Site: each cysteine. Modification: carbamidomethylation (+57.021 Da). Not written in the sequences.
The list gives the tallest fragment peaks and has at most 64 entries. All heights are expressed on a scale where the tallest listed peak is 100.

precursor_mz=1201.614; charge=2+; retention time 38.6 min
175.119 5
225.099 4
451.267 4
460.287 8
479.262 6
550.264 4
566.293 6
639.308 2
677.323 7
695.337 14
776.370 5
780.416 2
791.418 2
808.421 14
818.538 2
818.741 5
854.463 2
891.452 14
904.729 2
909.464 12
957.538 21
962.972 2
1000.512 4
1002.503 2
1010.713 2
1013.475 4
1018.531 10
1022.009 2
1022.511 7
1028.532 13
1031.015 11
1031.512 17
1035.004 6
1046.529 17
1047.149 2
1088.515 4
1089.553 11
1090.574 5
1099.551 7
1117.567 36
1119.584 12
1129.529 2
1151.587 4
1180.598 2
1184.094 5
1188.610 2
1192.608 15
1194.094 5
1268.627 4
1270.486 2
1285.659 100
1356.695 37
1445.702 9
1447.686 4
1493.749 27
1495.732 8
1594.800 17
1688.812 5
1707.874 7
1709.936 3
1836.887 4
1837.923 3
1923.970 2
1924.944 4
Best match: LLDHSELTHAPCAPGTLETLAR
How sure: 99%
PTMs: only the fixed ones; Formula: C103H168N30O34S; Matched intensity: 76%; Bond coverage: 13 of 21; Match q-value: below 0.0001; Measured neutral mass: 2401.213 Da; Stretches of unproven order: C12-A13, P14-E18, T19-A21
Assignments: 175.119 (y1), 225.099 (internal HS), 451.267 (a4), 460.287 (y4), 479.262 (b4), 566.293 (b5), 677.323 (b6-H2O), 695.337 (b6), 808.421 (b7), 891.452 (b8-H2O), 909.464 (b8), 957.538 (y9), 962.972 (b18-H2O^2), 1018.531 (a9), 1022.009 (y19-H2O^2), 1031.015 (y19^2), 1031.512 (y19^2 M+1), 1046.529 (b9), 1088.515 (y20^2), 1099.551 (b10-H2O), 1117.567 (b10), 1188.610 (y11), 1192.608 (precursor-H2O^2), 1268.627 (y12-NH3), 1285.659 (y12), 1356.695 (y13), 1445.702 (b13), 1493.749 (y14), 1594.800 (y15), 1707.874 (y16), 1923.970 (y18), 1924.944 (b18-H2O)

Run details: Digestion protease: trypsin. Instrument used: Q Exactive HF. Fragmentation used: HCD.